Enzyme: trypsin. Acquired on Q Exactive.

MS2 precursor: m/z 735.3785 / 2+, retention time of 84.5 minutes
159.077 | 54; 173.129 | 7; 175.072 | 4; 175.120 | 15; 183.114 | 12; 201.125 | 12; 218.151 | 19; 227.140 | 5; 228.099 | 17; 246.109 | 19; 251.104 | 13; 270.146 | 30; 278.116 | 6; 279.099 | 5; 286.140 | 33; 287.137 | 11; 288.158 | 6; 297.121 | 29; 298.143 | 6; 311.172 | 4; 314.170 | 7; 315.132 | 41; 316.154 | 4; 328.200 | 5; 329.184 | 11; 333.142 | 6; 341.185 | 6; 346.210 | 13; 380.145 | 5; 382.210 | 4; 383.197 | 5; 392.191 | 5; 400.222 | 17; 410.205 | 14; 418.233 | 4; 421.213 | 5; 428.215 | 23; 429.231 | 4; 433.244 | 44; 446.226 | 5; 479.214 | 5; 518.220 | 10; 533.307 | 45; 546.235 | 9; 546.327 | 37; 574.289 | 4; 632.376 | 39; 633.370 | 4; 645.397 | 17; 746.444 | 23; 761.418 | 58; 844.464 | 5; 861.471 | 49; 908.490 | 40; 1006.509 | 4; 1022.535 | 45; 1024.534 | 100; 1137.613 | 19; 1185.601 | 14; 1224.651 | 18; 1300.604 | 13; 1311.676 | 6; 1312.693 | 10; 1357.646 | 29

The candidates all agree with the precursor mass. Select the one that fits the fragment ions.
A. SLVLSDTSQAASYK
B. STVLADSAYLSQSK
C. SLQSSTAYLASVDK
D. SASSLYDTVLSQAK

D fits best. b and y ions that find a matching peak: 2 for A, 1 for B, 3 for C and 15 for D.

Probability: 99%
Fragment annotation:
159.077	b2
175.072	internal SS
201.125	y2-17
218.151	y2
228.099	b3-18
246.109	b3
251.104	internal YD-28
270.146	internal SSL-18
279.099	internal YD
287.137	internal SQA
288.158	internal SSL
298.143	internal DTV-18
315.132	b4-18
316.154	internal DTV
328.200	y3-18
329.184	y3-17
333.142	b4
346.210	y3
380.145	internal YDT
400.222	internal LSQA
418.233	a5
428.215	b5-18
433.244	y4
446.226	b5
479.214	internal SLYD
546.327	y5
645.397	y6
746.444	y7
861.471	y8
1024.534	y9
1137.613	y10
1224.651	y11
1311.676	y12